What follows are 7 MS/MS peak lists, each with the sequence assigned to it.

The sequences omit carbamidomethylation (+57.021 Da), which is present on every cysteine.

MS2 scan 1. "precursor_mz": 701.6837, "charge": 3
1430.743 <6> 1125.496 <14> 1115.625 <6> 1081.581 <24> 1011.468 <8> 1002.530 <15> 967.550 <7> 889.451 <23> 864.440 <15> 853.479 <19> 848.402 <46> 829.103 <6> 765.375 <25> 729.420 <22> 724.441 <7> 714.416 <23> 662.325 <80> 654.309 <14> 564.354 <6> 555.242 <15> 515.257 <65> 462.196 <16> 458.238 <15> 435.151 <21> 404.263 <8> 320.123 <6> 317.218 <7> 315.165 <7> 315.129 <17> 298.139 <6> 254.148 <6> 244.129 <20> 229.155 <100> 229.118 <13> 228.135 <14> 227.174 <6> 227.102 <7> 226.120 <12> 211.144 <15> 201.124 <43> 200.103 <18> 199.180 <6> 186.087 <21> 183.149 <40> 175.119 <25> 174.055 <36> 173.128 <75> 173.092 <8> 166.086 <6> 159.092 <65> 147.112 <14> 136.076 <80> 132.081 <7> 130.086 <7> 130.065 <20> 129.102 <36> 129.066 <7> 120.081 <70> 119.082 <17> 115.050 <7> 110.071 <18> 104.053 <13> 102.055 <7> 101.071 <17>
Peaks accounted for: 175.119 [y1 +R], 458.238 [y4 +GPE], 515.257 [y5 +G], 662.325 [y6 +F], 848.402 [y7 +W], 1011.468 [y8 +Y], 211.144 [b2 +PI], 765.375 [b7], 864.440 [b8 +V], 183.149 [a2], 115.050 [int(GG)], 200.103 [int(AQ)], 201.124 [int(EV-CO)], 227.102 [int(PE)], 228.135 [int(LN)], 229.118 [int(EV)], 298.139 [int(PEA)], 555.242 [int(PEAQE)], 654.309 [int(PEAQEV)], 101.071 [imm(Q)], 102.055 [imm(E)], 120.081 [imm(F)], 136.076 [imm(Y)], 159.092 [imm(W)]
Possible peptides: {"PIPEAQEVLNYWFGGPER at M+1": 0.99}
Bond coverage: 9 of 17
Observed mass: 2102.029 Da (M+1 peak)

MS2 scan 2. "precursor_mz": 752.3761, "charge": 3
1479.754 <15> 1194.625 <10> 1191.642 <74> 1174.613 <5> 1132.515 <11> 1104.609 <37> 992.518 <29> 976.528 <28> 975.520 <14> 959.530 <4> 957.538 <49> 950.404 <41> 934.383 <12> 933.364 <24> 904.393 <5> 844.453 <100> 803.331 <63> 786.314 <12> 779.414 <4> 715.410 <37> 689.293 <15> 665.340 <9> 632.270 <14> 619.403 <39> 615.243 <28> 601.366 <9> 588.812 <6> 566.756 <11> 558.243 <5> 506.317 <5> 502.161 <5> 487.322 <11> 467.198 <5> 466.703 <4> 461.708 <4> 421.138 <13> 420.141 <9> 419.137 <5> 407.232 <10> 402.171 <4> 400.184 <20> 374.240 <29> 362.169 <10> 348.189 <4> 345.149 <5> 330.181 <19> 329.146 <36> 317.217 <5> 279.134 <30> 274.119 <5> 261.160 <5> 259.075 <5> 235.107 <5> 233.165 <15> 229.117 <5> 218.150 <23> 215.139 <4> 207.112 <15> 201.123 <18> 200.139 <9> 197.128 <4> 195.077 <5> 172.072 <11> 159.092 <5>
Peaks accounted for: 218.150 [y2 +AK], 317.217 [y3 +V], 374.240 [y4 +G], 487.322 [y5 +L], 601.366 [y6 +N], 715.410 [y7 +N], 844.453 [y8 +E], 957.538 [y9 +I], 1104.609 [y10 +F], 1191.642 [y11 +S], 632.270 [b5], 689.293 [b6 +G], 803.331 [b7 +N], 950.404 [b8 +F], 200.139 [y2-H2O], 201.123 [y2-NH3], 1174.613 [y11-NH3], 259.075 [b2-NH3], 502.161 [b4-NH3], 615.243 [b5-NH3], 786.314 [b7-NH3], 1132.515 [b10-H2O], 172.072 [int(GN)], 207.112 [int(SF-CO)], 233.165 [int(FL-CO)], 235.107 [int(SF)], 261.160 [int(FL)], 330.181 [int(FLS-H2O)], 348.189 [int(FLS)]
Possible peptides: {"QM[+15.9949]ENIGNFLSFIENNLGVAK at M+1": 0.99}
Bond coverage: 14 of 19
Observed mass: 2254.106 Da (M+1 peak)

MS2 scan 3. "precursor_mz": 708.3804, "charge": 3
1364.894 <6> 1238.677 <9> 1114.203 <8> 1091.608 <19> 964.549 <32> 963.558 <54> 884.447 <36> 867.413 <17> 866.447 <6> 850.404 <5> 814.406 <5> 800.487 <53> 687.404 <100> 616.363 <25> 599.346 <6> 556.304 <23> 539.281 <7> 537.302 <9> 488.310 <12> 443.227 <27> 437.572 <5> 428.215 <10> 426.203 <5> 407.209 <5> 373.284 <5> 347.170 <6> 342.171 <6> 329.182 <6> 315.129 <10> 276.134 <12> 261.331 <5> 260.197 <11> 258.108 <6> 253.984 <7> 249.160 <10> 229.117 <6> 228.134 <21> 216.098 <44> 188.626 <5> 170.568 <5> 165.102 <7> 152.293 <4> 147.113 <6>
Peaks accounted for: 147.113 [y1 +K], 260.197 [y2 +L], 373.284 [y3 +I], 488.310 [y4 +D], 616.363 [y5 +Q], 687.404 [y6 +A], 800.487 [y7 +L], 963.558 [y8 +Y], 1091.608 [y9 +Q], 1238.677 [y10 +F], 216.098 [b2 +TN], 329.182 [b3 +I], 443.227 [b4 +N], 556.304 [b5 +I], 884.447 [b8 +EQA], 599.346 [y5-NH3], 537.302 [y9-H2O++], 426.203 [b4-NH3], 539.281 [b5-NH3], 866.447 [b8-H2O], 867.413 [b8-NH3], 228.134 [int(NI)], 229.117 [int(DI)], 258.108 [int(EQ)], 276.134 [int(FQ)], 315.129 [int(AQD)], 347.170 [int(QAF)], 428.215 [int(LAQD)]
Possible peptides: {"TNINIEQAFQYLAQDILK at M+1": 0.99}
Bond coverage: 14 of 17
Observed mass: 2122.119 Da (M+1 peak)

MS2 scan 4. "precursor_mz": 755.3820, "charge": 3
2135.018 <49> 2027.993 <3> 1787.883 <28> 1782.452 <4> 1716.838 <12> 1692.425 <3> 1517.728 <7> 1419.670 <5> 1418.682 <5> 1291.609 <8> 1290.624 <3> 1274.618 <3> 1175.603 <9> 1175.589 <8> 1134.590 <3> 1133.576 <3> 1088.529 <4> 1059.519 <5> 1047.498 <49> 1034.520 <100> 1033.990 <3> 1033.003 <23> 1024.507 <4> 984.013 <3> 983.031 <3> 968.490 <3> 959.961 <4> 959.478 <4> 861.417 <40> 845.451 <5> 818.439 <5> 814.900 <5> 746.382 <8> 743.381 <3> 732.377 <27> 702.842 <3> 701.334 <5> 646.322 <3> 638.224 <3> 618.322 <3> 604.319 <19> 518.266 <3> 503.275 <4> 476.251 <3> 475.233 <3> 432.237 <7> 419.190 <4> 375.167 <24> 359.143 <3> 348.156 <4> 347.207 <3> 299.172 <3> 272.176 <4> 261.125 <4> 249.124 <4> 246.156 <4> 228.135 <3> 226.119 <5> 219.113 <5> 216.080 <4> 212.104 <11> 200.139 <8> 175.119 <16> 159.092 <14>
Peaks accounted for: 175.119 [y1 +R], 246.156 [y2 +A], 432.237 [y3 +W], 503.275 [y4 +A], 604.319 [y5 +T], 732.377 [y6 +Q], 861.417 [y7 +E], 1047.498 [y8 +W], 1175.589 [y9 +K], 1290.624 [y10 +D], 1418.682 [y11 +Q], 1517.728 [y12 +V], 1716.838 [y14 +AQ], 1787.883 [y15 +A], 2135.018 [y18 +AFE], 200.139 [b2 +KA], 347.207 [b3 +F], 476.251 [b4 +E], 618.322 [b6 +AA], 746.382 [b7 +Q], 845.451 [b8 +V], 1088.529 [b10 +QD], 701.334 [y11-NH3++], 814.900 [y13-NH3++], 1059.519 [y18-NH3++], 219.113 [int(AF)], 228.135 [int(QV)], 299.172 [int(AQV)], 348.156 [int(AFE)], 419.190 [int(AFEA)], 159.092 [imm(W)]
Possible peptides: {"KAFEAAQVQDKWEQTAWAR at M+1": 0.99}
Bond coverage: 18 of 18
Observed mass: 2263.124 Da (M+1 peak)

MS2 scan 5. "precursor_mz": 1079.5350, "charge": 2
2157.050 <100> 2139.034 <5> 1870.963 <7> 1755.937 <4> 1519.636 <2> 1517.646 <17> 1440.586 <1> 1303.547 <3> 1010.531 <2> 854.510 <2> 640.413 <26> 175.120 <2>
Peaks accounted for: 175.120 [y1 +R], 640.413 [y6], 854.510 [y8 +VD], 1755.937 [y16], 1870.963 [y17 +D], 1303.547 [b12], 1517.646 [b14 +VD], 2157.050 [parent]
Possible peptides: {"GNDDRSTVQTNDVDPAIIAR at M+1": 0.90}
Bond coverage: 5 of 19
Observed mass: 2157.055 Da (M+1 peak)

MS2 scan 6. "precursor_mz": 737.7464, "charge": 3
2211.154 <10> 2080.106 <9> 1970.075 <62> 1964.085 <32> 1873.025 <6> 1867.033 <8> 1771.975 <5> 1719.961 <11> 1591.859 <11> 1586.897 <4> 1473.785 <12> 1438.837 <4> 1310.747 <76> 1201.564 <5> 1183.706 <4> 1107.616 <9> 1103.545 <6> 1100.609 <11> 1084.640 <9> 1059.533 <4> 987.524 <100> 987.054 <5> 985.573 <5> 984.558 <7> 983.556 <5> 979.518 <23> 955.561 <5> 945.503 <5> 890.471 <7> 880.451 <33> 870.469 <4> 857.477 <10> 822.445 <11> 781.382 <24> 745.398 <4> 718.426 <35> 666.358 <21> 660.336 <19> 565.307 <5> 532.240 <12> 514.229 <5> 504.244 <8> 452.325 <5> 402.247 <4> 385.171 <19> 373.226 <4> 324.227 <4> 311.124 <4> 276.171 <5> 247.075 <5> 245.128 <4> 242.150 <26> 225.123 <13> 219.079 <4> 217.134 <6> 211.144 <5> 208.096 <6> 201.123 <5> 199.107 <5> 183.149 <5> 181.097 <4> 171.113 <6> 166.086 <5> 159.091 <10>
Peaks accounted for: 166.086 [y1 +F], 718.426 [y6], 890.471 [y8 +GD], 987.524 [y9 +P], 1100.609 [y10 +L], 1310.747 [y12 +PL], 1438.837 [y13 +K], 1771.975 [y16 +ADF], 1873.025 [y17 +T], 1970.075 [y18 +P], 242.150 [b2 +IQ], 2080.106 [y19-H2O], 225.123 [b2-NH3], 171.113 [int(PT-CO)], 181.097 [int(PT-H2O)], 183.149 [int(PL-CO)], 199.107 [int(PT)], 211.144 [int(PL)], 276.171 [int(FK)], 324.227 [int(PLL)], 373.226 [int(FKP)], 385.171 [int(PTAD)], 452.325 [int(KPLL)], 532.240 [int(PTADF)], 660.336 [int(PTADFK)]
Possible peptides: {"IQPTADFKPLLPGDSRPVLF": 0.99}
Bond coverage: 10 of 19
Observed mass: 2210.217 Da
Termini: one end was not made by the enzyme

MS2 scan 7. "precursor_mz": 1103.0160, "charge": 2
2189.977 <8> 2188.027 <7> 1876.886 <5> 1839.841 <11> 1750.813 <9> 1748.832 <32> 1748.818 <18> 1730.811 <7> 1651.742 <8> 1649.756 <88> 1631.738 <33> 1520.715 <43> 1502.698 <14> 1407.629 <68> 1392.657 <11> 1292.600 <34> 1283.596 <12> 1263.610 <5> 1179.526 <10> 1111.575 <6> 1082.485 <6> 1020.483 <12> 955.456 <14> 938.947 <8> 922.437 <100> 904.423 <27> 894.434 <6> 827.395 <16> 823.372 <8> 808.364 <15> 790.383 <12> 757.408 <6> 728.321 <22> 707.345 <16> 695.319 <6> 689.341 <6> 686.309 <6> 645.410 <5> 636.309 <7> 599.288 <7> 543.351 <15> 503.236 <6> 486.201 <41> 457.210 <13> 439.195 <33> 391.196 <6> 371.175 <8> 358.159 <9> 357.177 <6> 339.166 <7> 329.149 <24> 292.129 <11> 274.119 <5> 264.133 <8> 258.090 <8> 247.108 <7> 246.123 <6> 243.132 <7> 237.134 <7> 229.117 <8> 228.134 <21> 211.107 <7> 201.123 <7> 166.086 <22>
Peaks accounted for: 166.086 [y1 +F], 329.149 [y2 +Y], 457.210 [y3 +Q], 1283.596 [y10], 237.134 [b2 +VH], 636.309 [b7], 707.345 [b8 +A], 922.437 [b10 +TN], 1179.526 [b12 +PC], 1292.600 [b13 +L], 1407.629 [b14 +D], 1520.715 [b15 +L], 1649.756 [b16 +E], 1748.832 [b17 +V], 1876.886 [b18 +Q], 938.947 [b18++], 1020.483 [b19++ +Y], 439.195 [y3-H2O], 689.341 [b8-H2O], 790.383 [b9-H2O], 904.423 [b10-H2O], 695.319 [b14-H2O++], 1502.698 [b15-H2O], 1631.738 [b16-H2O], 1730.811 [b17-H2O], 201.123 [int(LD-CO)], 228.134 [int(VQ)], 229.117 [int(LD)], 243.132 [int(LE)], 258.090 [int(PC)], 264.133 [int(QY-CO)], 292.129 [int(QY)], 339.166 [int(EVQ-H2O)], 357.177 [int(EVQ)], 358.159 [int(DLE)], 371.175 [int(PCL)], 391.196 [int(VQY)], 486.201 [int(PCLD)], 599.288 [int(PCLDL)]
Possible peptides: {"VHGGPTSATNPCLDLEVQYF": 0.99}
Bond coverage: 12 of 19
Observed mass: 2204.017 Da
Termini: one end was not made by the enzyme

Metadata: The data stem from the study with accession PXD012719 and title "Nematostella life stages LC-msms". Biological source: Nematostella vectensis. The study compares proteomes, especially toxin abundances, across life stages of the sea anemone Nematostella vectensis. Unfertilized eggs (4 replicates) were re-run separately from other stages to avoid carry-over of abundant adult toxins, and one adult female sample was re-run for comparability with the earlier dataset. The protein sample was treated with trypsin for digestion. The mass spectrometer was Q Exactive. Fragment peaks have been charge-reduced to 1+ wherever their charge could be determined.